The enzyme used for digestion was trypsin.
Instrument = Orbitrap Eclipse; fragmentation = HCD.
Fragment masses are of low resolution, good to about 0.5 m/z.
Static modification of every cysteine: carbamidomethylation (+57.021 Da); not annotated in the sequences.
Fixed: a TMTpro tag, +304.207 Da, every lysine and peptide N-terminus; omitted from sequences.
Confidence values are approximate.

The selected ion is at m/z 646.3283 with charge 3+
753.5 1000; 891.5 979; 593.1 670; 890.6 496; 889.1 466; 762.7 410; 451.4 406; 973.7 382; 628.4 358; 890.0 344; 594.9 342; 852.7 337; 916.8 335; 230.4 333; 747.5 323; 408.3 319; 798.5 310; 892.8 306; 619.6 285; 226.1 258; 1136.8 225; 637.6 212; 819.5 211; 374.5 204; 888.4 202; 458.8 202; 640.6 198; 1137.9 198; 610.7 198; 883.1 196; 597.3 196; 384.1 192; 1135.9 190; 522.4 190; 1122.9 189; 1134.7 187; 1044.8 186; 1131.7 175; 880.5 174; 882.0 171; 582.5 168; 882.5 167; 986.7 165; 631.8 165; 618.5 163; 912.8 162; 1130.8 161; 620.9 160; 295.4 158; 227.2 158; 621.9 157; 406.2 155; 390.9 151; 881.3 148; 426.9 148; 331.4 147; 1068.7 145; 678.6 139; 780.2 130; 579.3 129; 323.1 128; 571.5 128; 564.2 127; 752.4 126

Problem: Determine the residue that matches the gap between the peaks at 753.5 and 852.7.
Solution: The interval measures 99.2 and matches valine (V), residue mass 99.1.

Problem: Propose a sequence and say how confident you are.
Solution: TMTDVVGNPEEERR
P(correct): 98%
Other candidates: -

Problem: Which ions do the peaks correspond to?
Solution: 331.4 (y2), 295.4 (y4++), 408.3 (y6++), 593.1 (y10++), 406.2 (b1), 753.5 (b4), 852.7 (b5), 610.7 (b9++), 882.0 (b13++), 640.6 (precursor-H2O+++)